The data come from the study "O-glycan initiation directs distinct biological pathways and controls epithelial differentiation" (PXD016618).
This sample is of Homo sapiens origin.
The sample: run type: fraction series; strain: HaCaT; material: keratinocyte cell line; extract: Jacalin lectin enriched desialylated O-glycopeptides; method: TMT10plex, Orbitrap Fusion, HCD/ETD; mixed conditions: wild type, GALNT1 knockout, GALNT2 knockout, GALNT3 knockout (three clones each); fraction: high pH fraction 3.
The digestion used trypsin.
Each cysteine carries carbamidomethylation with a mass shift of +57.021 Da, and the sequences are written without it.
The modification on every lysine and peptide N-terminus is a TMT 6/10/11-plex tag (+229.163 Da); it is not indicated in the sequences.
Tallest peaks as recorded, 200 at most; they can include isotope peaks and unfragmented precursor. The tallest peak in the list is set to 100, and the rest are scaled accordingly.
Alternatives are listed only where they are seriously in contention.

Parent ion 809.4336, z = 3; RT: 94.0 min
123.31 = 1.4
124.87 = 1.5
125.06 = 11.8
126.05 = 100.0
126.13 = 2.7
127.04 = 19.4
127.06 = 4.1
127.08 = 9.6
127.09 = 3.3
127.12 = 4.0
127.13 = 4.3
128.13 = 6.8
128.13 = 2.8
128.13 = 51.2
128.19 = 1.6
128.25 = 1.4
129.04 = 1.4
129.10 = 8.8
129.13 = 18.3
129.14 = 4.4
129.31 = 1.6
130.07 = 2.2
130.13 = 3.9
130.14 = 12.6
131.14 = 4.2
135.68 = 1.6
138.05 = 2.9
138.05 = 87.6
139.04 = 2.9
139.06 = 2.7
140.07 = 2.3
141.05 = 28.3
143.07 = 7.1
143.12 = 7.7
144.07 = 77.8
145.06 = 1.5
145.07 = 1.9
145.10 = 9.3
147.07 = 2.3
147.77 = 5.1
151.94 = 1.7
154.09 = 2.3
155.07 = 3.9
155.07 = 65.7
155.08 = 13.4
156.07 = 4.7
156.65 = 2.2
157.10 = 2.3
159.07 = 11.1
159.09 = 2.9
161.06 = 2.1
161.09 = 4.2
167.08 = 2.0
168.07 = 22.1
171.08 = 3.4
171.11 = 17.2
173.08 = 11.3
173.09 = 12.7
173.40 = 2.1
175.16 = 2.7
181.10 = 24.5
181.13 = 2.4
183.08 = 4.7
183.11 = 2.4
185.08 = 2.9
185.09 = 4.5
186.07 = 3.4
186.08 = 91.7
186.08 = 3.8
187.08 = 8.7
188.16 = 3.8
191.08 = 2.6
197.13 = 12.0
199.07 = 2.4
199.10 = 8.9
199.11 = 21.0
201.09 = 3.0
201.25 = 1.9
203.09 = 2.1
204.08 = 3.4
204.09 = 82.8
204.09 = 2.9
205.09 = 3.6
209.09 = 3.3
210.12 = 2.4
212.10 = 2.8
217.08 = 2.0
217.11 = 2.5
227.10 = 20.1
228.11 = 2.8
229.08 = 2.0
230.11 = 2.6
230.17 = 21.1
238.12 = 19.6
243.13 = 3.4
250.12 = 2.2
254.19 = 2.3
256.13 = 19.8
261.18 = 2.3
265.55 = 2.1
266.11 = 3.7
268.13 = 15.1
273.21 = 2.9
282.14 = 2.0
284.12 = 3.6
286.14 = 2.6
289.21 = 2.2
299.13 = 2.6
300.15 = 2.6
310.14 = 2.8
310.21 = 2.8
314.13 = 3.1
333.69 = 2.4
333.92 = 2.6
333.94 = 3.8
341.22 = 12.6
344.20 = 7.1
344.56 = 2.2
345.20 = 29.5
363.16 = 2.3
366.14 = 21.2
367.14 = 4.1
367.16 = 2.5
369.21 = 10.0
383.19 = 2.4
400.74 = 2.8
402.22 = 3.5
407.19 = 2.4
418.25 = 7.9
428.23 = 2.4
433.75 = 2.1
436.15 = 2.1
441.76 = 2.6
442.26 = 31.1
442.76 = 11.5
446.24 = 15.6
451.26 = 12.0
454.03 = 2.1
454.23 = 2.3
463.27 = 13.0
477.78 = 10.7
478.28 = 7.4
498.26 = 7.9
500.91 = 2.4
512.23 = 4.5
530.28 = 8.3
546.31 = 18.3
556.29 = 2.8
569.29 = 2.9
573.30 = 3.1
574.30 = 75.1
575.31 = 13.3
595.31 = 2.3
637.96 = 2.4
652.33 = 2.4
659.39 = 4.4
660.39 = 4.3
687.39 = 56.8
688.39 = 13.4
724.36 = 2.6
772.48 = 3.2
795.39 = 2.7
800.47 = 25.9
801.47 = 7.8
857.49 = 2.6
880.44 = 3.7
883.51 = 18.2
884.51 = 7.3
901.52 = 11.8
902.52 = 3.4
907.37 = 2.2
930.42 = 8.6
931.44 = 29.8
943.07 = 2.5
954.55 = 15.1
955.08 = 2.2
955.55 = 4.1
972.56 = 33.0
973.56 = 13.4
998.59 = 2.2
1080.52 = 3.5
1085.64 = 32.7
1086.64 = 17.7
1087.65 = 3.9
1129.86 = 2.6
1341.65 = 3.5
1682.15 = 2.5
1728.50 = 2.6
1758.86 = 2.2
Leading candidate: DTQLLTAIPTSPEPTGLEATAA
Match confidence: 90%
Molecular formula: C103[13C]4H177N24[15N]O38 | Explained intensity: 35% | Cleavages seen: 9 of 21 | Protein: Syndecan-1 (SDC1, P18827) | Position in protein: 67-88 | Measured neutral mass: 2425.279 Da | Termini: one end was not made by the enzyme | Order not fixed by the main ion series: P9-T20
Fragment annotation:
  161.09 y2
  1341.65 y14
  345.20 b1
  446.24 b2
  574.30 b3
  687.39 b4
  800.47 b5
  901.52 b6
  972.56 b7
  1085.64 b8
  428.23 b2-18
  556.29 b3-18
  883.51 b6-18
  954.55 b7-18
  418.25 a2
  546.31 a3
  659.39 a4
  772.48 a5
  238.12 PTG-18 internal
  256.13 PTG internal
  268.13 PTS-18 internal
  282.14 GLE-18 internal
  286.14 PTS internal
  300.15 GLE internal
  314.13 SPE internal
  369.21 PTGL internal
  383.19 PTSP internal
  498.26 PTGLE internal
  512.23 PTSPE internal
  569.29 PTGLEA internal
  595.31 PEPTGL internal
  230.17 whole tag
  126.13 reporter ion
  127.12 reporter ion
  127.13 reporter ion
  128.13 reporter ion
  128.13 reporter ion
  128.13 reporter ion
  129.13 reporter ion
  129.14 reporter ion
  130.13 reporter ion
  130.14 reporter ion
  131.14 reporter ion
  575.31 b3+i
  688.39 b4+i
  801.47 b5+i
  884.51 b6-18+i
  902.52 b6+i
  955.55 b7-18+i
  973.56 b7+i
  1086.64 b8+i
  1087.65 b8+2i